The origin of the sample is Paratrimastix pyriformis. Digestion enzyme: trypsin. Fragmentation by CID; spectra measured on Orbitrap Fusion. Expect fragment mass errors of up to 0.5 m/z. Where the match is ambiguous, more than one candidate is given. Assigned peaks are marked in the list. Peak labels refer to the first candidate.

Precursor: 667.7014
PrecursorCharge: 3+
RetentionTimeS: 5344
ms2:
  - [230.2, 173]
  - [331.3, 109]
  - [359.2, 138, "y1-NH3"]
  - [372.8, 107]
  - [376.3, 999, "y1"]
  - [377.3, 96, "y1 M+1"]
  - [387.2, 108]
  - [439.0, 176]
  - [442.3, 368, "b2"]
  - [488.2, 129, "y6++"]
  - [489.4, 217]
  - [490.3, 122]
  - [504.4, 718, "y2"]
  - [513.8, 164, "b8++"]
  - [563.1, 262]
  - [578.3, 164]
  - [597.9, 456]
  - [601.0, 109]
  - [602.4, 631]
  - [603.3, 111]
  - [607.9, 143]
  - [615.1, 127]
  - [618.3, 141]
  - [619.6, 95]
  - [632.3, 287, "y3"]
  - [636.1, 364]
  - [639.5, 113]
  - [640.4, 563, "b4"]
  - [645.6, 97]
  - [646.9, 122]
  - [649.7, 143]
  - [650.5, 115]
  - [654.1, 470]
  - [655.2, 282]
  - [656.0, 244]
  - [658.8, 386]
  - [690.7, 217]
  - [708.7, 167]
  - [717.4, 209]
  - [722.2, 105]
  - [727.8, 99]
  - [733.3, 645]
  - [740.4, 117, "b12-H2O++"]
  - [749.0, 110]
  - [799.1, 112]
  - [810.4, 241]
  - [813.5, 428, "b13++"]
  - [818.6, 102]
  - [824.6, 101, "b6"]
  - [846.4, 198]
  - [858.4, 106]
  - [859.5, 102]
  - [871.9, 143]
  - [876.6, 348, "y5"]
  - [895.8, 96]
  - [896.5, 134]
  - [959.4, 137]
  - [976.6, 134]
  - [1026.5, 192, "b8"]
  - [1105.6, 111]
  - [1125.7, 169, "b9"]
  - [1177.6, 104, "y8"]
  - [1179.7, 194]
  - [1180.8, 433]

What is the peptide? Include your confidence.
  [+229.1629]-VIPTPSSDVDEQQK[+229.1629], probability 99%